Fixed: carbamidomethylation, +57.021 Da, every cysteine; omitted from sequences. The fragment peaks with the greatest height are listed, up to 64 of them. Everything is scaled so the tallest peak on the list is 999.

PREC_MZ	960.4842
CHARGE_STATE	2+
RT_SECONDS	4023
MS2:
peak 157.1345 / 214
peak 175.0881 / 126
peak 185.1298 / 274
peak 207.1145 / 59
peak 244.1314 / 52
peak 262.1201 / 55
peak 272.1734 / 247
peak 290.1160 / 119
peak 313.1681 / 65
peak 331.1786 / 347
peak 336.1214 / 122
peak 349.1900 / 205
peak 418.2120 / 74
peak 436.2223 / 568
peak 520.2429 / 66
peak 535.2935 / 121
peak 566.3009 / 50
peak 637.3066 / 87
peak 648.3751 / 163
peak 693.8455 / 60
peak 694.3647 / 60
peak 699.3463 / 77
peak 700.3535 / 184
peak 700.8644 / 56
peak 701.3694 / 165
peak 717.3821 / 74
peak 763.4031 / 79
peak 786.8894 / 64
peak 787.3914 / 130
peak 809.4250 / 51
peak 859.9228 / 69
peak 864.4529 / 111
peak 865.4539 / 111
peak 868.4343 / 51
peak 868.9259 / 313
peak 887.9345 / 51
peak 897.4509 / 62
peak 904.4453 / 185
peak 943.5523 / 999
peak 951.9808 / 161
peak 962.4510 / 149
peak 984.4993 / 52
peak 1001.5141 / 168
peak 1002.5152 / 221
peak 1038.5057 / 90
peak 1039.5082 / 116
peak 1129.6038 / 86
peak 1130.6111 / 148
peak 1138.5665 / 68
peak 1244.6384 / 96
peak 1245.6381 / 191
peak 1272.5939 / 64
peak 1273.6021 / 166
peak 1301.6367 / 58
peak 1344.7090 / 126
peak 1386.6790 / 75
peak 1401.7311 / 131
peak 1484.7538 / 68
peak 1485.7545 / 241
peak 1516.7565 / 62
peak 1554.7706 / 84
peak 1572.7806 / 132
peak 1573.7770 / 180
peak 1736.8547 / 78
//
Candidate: IAYGDGVDKHTDLVSW(ox)K, probability 0.75
Measured neutral mass: 1918.954 Da
Peaks accounted for: {"349.1900": "y2", "436.2223": "y3", "535.2935": "y4", "648.3751": "y5", "763.4031": "y6", "864.4529": "y7", "1001.5141": "y8", "1129.6038": "y9", "1244.6384": "y10", "700.8644": "y12^2+", "1572.7806": "y14", "786.8894": "y14^2+", "868.4343": "y15^2+", "185.1298": "b2", "520.2429": "b5", "1272.5939": "b12", "1484.7538": "b14", "331.1786": "y2-H2O", "418.2120": "y3-H2O", "1038.5057": "b10-H2O", "1554.7706": "b15-NH3", "157.1345": "a2", "951.9808": "prec-NH3^2+", "336.1214": "YGD internal", "865.4539": "y7 iso1", "1039.5082": "b10-H2O iso1", "1573.7770": "y14 iso1"}

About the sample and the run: The sample was obtained from Bombyx mori. Sample details: material: whole animal; time: egg, freshly laid (white); stage: egg. The digestion used trypsin. The measurements used Orbitrap Exploris 480 as the mass spectrometer and HCD for fragmentation.